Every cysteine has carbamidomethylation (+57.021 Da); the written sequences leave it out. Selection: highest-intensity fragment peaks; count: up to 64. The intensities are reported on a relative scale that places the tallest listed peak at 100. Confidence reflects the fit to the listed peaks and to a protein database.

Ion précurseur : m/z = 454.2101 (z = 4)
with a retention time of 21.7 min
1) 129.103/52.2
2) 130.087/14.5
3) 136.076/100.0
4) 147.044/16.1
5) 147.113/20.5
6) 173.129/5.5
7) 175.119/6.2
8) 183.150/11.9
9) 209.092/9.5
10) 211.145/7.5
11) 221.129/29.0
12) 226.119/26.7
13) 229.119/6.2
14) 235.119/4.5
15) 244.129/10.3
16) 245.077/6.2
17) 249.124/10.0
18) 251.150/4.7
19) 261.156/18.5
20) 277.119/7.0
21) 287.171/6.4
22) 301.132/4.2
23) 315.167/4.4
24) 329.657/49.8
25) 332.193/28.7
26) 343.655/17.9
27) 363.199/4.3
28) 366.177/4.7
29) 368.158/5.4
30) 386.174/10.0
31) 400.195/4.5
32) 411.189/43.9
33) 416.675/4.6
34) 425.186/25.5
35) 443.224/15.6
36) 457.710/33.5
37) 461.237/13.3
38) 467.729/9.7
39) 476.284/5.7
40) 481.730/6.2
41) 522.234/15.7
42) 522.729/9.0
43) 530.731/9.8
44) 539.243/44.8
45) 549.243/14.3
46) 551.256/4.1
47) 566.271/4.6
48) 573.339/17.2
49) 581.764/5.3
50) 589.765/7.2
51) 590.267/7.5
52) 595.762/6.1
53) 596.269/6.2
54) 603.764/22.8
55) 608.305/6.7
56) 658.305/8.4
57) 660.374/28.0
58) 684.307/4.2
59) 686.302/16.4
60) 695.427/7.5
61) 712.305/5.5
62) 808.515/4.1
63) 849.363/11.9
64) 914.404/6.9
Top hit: YGGRDYHLDEFEANK
Assignment confidence: very high
Modifications: none
Formula: C80H112N22O27
Error: +2.5 ppm
Explained intensity: 51%
Cleavages seen: 10 of 14
Protein: Myoferlin (Myof, Q69ZN7)
Taxon: Mus musculus
Observed mass: 1812.811 Da
Order not fixed by the main ion series: Y1-D5
Labelled peaks: 129.103 y1-H2O, 130.087 y1-NH3, 136.076 imm. Y, 147.113 y1, 229.119 LD internal, 244.129 y2-NH3, 245.077 DE internal, 249.124 EF-CO internal, 251.150 HL internal, 261.156 y2, 277.119 EF internal, 301.132 YH internal, 315.167 y3-NH3, 332.193 y3, 366.177 HLD internal, 416.675 b7-NH3++, 425.186 b7++, 443.224 y4-H2O, 461.237 y4, 481.730 b8++, 530.731 b9-NH3++, 539.243 b9++, 549.243 b5, 603.764 b10++, 608.305 y5, 684.307 a6, 712.305 b6, 849.363 b7

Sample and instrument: Biological source: Mus musculus. The sample: strain: GAN-KP gastric cancer cells; material: extracellular vesicles from conditioned medium. Protease used: trypsin. Measured on Q Exactive.